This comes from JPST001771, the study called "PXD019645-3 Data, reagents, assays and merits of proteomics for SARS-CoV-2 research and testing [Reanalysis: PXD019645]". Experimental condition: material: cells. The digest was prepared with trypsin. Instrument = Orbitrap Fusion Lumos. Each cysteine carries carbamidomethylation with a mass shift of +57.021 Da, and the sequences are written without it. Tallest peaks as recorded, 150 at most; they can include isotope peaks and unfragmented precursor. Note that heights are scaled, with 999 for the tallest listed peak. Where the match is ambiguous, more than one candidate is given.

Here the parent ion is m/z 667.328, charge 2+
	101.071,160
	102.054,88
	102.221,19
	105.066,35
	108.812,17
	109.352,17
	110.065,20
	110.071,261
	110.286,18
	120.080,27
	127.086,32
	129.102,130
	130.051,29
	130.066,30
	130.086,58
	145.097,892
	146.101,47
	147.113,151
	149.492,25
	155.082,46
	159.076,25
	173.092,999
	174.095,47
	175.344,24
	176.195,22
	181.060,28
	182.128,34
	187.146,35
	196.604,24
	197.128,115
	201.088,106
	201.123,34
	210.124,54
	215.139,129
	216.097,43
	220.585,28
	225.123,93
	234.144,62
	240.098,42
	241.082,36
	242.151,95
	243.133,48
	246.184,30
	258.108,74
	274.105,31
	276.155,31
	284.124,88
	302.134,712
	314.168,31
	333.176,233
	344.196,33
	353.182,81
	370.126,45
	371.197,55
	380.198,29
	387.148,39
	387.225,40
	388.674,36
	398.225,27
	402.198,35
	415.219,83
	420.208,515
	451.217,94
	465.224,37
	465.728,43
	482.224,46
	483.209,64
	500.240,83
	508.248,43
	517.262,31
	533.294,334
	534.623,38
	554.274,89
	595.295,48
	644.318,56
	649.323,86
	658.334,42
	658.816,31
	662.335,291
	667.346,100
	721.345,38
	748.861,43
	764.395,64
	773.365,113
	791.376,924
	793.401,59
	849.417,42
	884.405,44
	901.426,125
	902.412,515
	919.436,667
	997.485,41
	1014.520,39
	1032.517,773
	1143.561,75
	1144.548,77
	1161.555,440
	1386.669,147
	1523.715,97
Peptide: TAELQEELSGEK - 99%
Matched intensity: 77%; Cleavages seen: 10 of 11; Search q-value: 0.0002
Peak annotations: 173.09 (b2), 791.38 (y7), 145.10 (a2), 1032.52 (y9), 302.13 (b3), 919.44 (y8), 902.41 (y8-NH3), 420.21 (y4), 1161.56 (y10), 533.29 (y5), 662.34 (y6), 333.18 (y3), 101.07 (Imm-Q), 147.11 (y1), 129.10 (y1-H2O), 215.14 (EL-CO internal), 901.43 (y8-H2O), 773.37 (y7-H2O), 201.09 (AE internal), 242.15 (LQ internal), 451.22 (y8-H2O^2+), 225.12 (EL-H2O internal), 284.12 (b3-H2O), 102.05 (Imm-E), 415.22 (b4), 1143.56 (y10-H2O), 258.11 (QE internal), 130.09 (y1-NH3), 644.32 (y6-H2O), 243.13 (EL internal), 146.10 (a2 iso1), 174.10 (b2 iso1), 155.08 (b2-H2O), 508.25 (y9-NH3^2+), 240.10 (QE-H2O internal), 387.23 (a4), 387.15 (QEE internal), 402.20 (y4-H2O), 201.12 (LS internal), 658.82 (precursor-NH3^2+), 314.17 (AEL internal), 274.11 (SGE internal), 276.16 (y2)